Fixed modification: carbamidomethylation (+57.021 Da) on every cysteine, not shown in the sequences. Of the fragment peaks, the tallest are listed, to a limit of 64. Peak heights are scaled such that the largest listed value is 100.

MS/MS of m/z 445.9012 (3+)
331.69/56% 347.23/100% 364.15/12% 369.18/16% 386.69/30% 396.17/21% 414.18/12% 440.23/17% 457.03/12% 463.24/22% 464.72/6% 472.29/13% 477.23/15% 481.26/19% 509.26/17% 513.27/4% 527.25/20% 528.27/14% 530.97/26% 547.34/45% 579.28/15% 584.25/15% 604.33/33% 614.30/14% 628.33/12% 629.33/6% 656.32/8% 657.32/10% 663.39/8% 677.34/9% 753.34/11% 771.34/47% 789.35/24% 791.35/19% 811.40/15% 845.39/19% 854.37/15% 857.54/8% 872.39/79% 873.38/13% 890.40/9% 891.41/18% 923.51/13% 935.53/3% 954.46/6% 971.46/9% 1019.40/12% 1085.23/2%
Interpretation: EFHLFDTVLSK, probability 98%
Modifications: none; Molecular formula: C63H94N14O18; Monoisotopic mass: 1334.6871 Da; Precursor error: -3.9 ppm; Share of listed intensity explained: 51%; Backbone bonds with an ion: 6 of 10; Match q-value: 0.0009; From protein: Uncharacterized protein (CHLRE_09g405450v5, A8J815); Position in protein: 68-78
Marked peaks: y3 = 347.23; b7-H2O = 872.39; y6++ = 331.69; b6-H2O = 771.34; y5 = 547.34; b6 = 789.35; b3-H2O = 396.17; b4 = 527.25; b4-H2O = 509.26; precursor-NH3+++ = 440.23; internal LFDT = 477.23; b3 = 414.18; b8-H2O = 971.46; b7 = 890.40; b5-H2O = 656.32

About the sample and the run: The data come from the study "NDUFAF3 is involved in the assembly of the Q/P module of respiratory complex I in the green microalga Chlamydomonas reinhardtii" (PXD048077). The sample was sourced from Chlamydomonas reinhardtii. Experimental condition: material: purified mitochondria; extract: immunoprecipitation eluate. The sample was digested using trypsin. Acquired on Q Exactive.